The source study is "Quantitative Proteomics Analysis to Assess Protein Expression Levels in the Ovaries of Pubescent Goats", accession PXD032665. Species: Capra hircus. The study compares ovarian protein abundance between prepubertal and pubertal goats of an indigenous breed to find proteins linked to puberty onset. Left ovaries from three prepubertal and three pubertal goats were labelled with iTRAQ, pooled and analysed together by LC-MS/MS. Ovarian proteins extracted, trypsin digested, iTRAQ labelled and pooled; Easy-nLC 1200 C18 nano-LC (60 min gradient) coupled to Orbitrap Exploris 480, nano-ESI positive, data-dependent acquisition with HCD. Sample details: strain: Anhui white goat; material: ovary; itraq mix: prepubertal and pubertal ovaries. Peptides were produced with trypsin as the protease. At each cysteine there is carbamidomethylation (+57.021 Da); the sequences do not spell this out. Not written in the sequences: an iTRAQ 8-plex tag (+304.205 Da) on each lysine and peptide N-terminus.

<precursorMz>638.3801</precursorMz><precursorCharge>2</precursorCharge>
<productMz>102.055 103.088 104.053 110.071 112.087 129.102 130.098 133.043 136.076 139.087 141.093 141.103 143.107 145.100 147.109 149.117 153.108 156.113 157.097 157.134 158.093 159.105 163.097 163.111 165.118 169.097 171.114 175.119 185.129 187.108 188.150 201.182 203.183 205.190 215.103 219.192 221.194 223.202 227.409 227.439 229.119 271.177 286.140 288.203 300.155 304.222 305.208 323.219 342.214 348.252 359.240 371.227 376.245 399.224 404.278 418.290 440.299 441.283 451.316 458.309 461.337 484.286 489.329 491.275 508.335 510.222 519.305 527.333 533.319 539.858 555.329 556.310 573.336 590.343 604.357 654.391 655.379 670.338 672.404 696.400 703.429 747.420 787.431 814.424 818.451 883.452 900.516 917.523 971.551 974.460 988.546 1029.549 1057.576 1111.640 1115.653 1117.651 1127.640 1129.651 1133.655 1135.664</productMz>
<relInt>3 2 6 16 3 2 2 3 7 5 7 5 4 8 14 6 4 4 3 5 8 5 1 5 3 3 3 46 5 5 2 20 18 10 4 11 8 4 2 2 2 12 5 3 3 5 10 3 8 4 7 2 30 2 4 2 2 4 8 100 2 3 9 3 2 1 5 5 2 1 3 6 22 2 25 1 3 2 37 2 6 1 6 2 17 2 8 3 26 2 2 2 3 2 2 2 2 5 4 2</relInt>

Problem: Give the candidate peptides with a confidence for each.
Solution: ALDVN(deam)VALR, 99%

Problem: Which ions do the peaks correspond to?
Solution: 458.309 [y4] | 175.119 [y1] | 672.404 [y6] | 376.245 [b1] | 604.357 [b3] | 573.336 [y5] | 818.451 [b5] | 271.177 [y2-NH3] | 489.329 [b2] | 158.093 [y1-NH3] | 342.214 [y3-NH3] | 900.516 [y8] | 359.240 [y3] | 703.429 [b4] | 556.310 [y5-NH3] | 787.431 [y7] | 286.140 [int. N(deam)VA] | 187.108 [int. DV-CO] | 157.134 [int. AL-CO] | 185.129 [int. AL] | 441.283 [y4-NH3] | 348.252 [a1] | 215.103 [int. DV] | 917.523 [b6] | 112.087 [imm. R-NH3] | 288.203 [y2] | 171.114 [int. VA] | 655.379 [y6-NH3] | 461.337 [a2] | 440.299 [y4-H2O] | 399.224 [int. N(deam)VAL] | 229.119 [int. LD]

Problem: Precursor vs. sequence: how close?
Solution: The m/z calculates to 638.3823, so the error is -3.5 ppm.

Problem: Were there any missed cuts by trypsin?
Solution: Count: 0.

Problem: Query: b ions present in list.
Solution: b1, b2, b3, b4, b5 and b6.

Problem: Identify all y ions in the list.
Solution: y1, y2, y3, y4, y5, y6, y7 and y8.